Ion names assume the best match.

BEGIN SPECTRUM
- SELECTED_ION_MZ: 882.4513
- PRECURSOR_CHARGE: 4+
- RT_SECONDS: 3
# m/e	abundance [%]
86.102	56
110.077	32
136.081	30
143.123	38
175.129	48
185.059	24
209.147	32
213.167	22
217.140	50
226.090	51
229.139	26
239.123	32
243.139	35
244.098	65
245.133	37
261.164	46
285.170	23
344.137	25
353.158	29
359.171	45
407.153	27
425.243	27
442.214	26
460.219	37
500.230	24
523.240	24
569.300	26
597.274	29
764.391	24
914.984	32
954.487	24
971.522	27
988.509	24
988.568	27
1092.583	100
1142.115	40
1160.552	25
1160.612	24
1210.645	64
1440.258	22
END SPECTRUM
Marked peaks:
988.568  y9
1160.612  y11
764.391  y14^2
914.984  y17^2
971.522  y18^2
1092.583  y20^2
1142.115  y21^2
1210.645  y22^2
1440.258  y26^2
353.158  int(NTH)
359.171  int(PFN)
407.153  int(NEY)
460.219  int(PFNT)
597.274  int(PFNTH)
Matches:
1. GLNEYAPFNTHVLEISLTPNRGDC[Carbamidomethyl]LSVLGIAR (confidence 0.90)
Modifications: carbamidomethylation on C24; Formula: C155H248N44O48S; Error: -7.9 ppm; Intensity explained: 38%; Cleavages seen: 9 of 31; Protein: Phenylalanine--tRNA ligase beta subunit (pheT, A0AAE7P5K8); Residues: 146-177; Precursor neutral mass: 3525.776 Da

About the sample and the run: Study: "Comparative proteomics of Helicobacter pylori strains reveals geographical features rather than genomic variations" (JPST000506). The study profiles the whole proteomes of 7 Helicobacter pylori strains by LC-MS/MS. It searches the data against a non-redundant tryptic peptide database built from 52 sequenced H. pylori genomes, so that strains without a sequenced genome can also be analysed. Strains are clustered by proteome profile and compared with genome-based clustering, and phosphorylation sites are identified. Bacterial cell lysates digested with trypsin, with phosphopeptide analysis; LC-MS/MS on Q Exactive and TripleTOF 5600 instruments. Sample details: organism: Helicobacter pylori. Cleavage enzyme: trypsin.